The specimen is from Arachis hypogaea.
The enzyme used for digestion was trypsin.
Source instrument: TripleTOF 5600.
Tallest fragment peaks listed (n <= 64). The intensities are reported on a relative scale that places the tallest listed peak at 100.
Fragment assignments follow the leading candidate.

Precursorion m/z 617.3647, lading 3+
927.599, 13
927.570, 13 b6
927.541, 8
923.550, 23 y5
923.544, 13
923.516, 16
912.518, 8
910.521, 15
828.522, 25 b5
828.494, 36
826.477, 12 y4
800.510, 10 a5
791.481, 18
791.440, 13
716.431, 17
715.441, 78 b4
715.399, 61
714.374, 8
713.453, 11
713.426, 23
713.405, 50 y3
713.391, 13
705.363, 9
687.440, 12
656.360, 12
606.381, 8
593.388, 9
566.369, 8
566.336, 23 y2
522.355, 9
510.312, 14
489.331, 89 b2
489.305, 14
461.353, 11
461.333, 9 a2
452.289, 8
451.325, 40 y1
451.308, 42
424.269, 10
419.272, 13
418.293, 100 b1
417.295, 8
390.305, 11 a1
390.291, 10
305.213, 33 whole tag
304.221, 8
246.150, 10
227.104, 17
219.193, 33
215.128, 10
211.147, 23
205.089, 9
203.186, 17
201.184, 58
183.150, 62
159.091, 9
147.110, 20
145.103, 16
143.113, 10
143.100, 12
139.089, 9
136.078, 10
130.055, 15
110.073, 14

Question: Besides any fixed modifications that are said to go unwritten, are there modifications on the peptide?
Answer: Yes. Reportable: an iTRAQ 8-plex tag on the N-terminus and an iTRAQ 8-plex tag on K11.

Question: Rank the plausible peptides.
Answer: [iTRAQ8plex]-LAPELVPIFDK[iTRAQ8plex] - 99%